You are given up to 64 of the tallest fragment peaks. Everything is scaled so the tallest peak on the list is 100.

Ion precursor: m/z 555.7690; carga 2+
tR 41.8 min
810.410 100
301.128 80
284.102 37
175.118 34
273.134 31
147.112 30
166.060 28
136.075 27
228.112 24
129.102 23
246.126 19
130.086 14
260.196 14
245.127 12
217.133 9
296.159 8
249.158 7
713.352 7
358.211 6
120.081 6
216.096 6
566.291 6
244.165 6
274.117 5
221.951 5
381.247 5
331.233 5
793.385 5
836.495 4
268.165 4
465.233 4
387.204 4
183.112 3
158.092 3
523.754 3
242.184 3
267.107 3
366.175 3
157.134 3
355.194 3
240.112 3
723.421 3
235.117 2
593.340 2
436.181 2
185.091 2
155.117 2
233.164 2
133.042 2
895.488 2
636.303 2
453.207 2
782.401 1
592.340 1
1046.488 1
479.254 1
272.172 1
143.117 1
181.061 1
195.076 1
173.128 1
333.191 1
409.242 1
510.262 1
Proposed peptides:
1. YHPFLYDR	99%
Formula: C54H71N13O13
Theoretical neutral mass: 1109.5294 Da
Intensity explained: 48%
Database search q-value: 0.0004
Protein: Structural maintenance of chromosomes flexible hinge domain-containing protein 1 (Smchd1, Q6P5D8)
Species: Mus musculus
Ions assigned: 120.081 is immonium F | 136.075 is immonium Y | 158.092 is y1-NH3+ | 175.118 is y1+ | 217.133 is internal PF-CO | 235.117 is internal HP | 245.127 is internal PF | 301.128 is b2+ | 358.211 is internal PFL | 436.181 is y3-NH3+ | 453.207 is y3+ | 465.233 is y7-H2O++ | 566.291 is y4+ | 636.303 is internal PFLYD | 713.352 is y5+ | 793.385 is y6-NH3+ | 810.410 is y6+

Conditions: Sample species: Mus musculus. Proteins were proteolysed with trypsin. The instrument was Q Exactive HF, and the fragmentation method was HCD.